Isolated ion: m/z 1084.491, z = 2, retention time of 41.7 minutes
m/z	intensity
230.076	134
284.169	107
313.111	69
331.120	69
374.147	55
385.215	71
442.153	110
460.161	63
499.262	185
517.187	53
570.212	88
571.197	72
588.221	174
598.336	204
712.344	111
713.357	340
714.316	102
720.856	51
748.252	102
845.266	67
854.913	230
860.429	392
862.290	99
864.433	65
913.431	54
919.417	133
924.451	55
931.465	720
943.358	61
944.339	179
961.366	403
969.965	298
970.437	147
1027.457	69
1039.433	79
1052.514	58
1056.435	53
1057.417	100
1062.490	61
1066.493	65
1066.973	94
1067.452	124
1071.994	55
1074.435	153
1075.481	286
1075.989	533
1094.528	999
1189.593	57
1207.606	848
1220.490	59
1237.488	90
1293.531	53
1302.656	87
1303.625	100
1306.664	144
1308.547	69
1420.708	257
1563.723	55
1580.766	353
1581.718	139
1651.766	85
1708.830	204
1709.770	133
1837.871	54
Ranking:
* NDTEGAC(+57.02)NVLYAFDVNTHK (confident, 99%)
Modifications: carbamidomethylation on C7 | Formula: C92H138N26O33S | Theoretical neutral mass: 2166.9640 Da | Measured neutral mass: 2166.967 Da
Assignments: 230.076 b_2; 284.169 y_2; 313.111 b_3-H2O; 331.120 b_3; 374.147 internal C(+57.02)NV; 385.215 y_3; 442.153 b_4-H2O; 460.161 b_4; 499.262 y_4; 517.187 b_5; 570.212 b_6-H2O; 571.197 b_6-NH3; 588.221 b_6; 598.336 y_5; 713.357 y_6; 748.252 b_7; 845.266 b_8-NH3; 854.913 y_15 2+; 860.429 y_7; 862.290 b_8; 919.417 y_16 2+; 931.465 y_8; 943.358 b_9-H2O; 944.339 b_9-NH3; 961.366 b_9; 969.965 y_17 2+; 1027.457 y_18 2+; 1056.435 b_10-H2O; 1057.417 b_10-NH3; 1074.435 b_10; 1075.481 prec-H2O 2+; 1075.989 prec-NH3 2+; 1094.528 y_9; 1189.593 y_10-H2O; 1207.606 y_10; 1220.490 b_11-NH3; 1306.664 y_11; 1308.547 b_12; 1420.708 y_12; 1563.723 y_13-NH3; 1580.766 y_13; 1651.766 y_14; 1708.830 y_15; 1837.871 y_16

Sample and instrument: Sample details: run type: standard. Ions fragmented via HCD. Sample: chemically synthesised peptides.